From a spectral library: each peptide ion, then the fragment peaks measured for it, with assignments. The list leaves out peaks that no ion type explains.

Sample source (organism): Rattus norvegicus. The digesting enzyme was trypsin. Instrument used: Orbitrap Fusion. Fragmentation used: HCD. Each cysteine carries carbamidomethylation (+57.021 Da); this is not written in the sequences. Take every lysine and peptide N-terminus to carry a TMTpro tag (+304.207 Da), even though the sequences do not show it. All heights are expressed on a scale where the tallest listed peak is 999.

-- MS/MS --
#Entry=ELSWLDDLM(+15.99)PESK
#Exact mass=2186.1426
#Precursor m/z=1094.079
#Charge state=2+
n,M/Z,abundance,annotation
1,159.092,37,W immonium
2,201.124,38,LS internal
3,227.103,40,PE internal
4,274.117,37,SW internal
5,305.214,380,whole tag
6,344.145,50,LDD internal
7,406.262,205,a1
8,434.257,854,b1
9,451.320,492,y1
10,519.346,93,a2
11,538.352,520,y2
12,547.341,386,b2
13,606.378,62,a3
14,616.361,101,b3-H2O
15,634.373,458,b3
16,667.394,48,y3
17,746.436,47,y4-H2O
18,764.447,999,y4
19,792.457,188,a4
20,802.440,90,b4-H2O
21,820.452,181,b4
22,847.484,227,y5-CH4SO
23,911.486,34,y5
24,933.536,158,b5
25,960.568,131,y6-CH4SO
26,1048.563,165,b6
27,1049.566,204,b6 13C
28,1062.079,45,parent-CH4SO++
29,1075.595,92,y7-CH4SO
30,1076.598,115,y7-CH4SO 13C
31,1085.573,41,parent-NH3++
32,1139.595,31,y7
33,1163.590,294,b7
34,1164.593,343,b7 13C
35,1190.622,61,y8-CH4SO
36,1191.625,77,y8-CH4SO 13C
37,1276.672,133,b8
38,1277.675,158,b8 13C
39,1303.708,48,y9-CH4SO
40,1359.709,78,b9-CH4SO
Probability correct: 0.99

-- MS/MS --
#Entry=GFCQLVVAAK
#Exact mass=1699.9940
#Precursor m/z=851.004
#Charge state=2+
n,M/Z,abundance,annotation
1,120.081,134,F immonium
2,242.149,49,VAA internal
3,305.215,462,whole tag
4,362.236,309,b1
5,451.320,999,y1
6,481.309,95,a2
7,509.305,181,b2
8,522.357,337,y2
9,593.394,531,y3
10,641.340,103,a3
11,669.335,141,b3
12,692.463,332,y4
13,769.398,119,a4
14,791.531,176,y5
15,797.393,390,b4
16,882.481,119,a5
17,904.612,75,y6
18,910.477,375,b5
19,1009.546,313,b6
20,1108.613,173,b7
Probability correct: 0.99

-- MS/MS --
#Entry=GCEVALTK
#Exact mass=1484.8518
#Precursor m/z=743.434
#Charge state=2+
n,M/Z,abundance,annotation
1,290.080,64,CE internal
2,305.214,500,whole tag
3,362.236,267,b1
4,451.320,741,y1
5,494.271,154,a2
6,522.266,181,b2
7,552.367,709,y2
8,623.314,319,a3
9,651.308,804,b3
10,665.451,482,y3
11,722.381,228,a4
12,734.427,129,parent-H2O++
13,736.489,663,y4
14,750.377,646,b4
15,793.415,60,a5
16,821.414,999,b5
17,835.556,164,y5
18,906.502,93,a6
19,934.498,467,b6
20,1017.536,115,b7-H2O
21,1035.544,250,b7
Probability correct: 0.99